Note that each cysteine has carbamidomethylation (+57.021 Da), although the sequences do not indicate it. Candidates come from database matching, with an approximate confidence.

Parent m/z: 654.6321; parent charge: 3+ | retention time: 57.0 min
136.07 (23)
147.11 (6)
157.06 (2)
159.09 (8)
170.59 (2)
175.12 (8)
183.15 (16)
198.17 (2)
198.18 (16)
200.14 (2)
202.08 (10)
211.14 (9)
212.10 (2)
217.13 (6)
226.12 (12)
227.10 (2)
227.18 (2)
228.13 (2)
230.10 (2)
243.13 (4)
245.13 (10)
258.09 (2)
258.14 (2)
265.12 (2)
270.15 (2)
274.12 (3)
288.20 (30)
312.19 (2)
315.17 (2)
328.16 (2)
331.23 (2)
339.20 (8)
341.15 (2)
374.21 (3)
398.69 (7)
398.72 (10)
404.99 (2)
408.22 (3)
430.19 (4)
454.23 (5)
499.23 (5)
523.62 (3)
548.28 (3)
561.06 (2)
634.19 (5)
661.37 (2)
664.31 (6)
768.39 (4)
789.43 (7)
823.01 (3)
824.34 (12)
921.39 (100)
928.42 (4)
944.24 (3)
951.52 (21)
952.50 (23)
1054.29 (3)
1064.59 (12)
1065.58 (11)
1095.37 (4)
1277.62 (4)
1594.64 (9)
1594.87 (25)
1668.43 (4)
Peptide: SNIDPQLCIPCTCDIR
Certainty: 0.99
Formula: C79H132N24O28S3 | Calculated mass: 1960.8805 Da | Cleavages seen: 10 of 15 | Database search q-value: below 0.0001 | Protein's organism: Schistosoma mansoni | Residues the ladder does not order: S1-N2, P5-L7, T12-D14
Peak labels:
136.07 (23) none
147.11 (6) none
157.06 (2) none
159.09 (8) none
170.59 (2) none
175.12 (8) y1
183.15 (16) none
198.17 (2) none
198.18 (16) none
200.14 (2) none
202.08 (10) b2
211.14 (9) none
212.10 (2) none
217.13 (6) none
226.12 (12) none
227.10 (2) none
227.18 (2) none
228.13 (2) none
230.10 (2) none
243.13 (4) none
245.13 (10) none
258.09 (2) none
258.14 (2) none
265.12 (2) none
270.15 (2) none
274.12 (3) none
288.20 (30) y2
312.19 (2) none
315.17 (2) b3
328.16 (2) none
331.23 (2) none
339.20 (8) PQL internal
341.15 (2) DPQ internal
374.21 (3) none
398.69 (7) none
398.72 (10) none
404.99 (2) none
408.22 (3) none
430.19 (4) b4
454.23 (5) IDPQ internal
499.23 (5) PQLC internal
523.62 (3) none
548.28 (3) none
561.06 (2) none
634.19 (5) PCTCD internal
661.37 (2) none
664.31 (6) y5
768.39 (4) b7
789.43 (7) none
823.01 (3) none
824.34 (12) y6
921.39 (100) y7
928.42 (4) b8
944.24 (3) none
951.52 (21) none
952.50 (23) none
1054.29 (3) none
1064.59 (12) none
1065.58 (11) none
1095.37 (4) none
1277.62 (4) none
1594.64 (9) none
1594.87 (25) none
1668.43 (4) none

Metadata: Taxonomy: Schistosoma mansoni. Recorded for this sample: material: esophageal fragment of adult worm; time: adult, 45 days after mouse infection. Protein cleavage by trypsin. MS used: Q Exactive HF.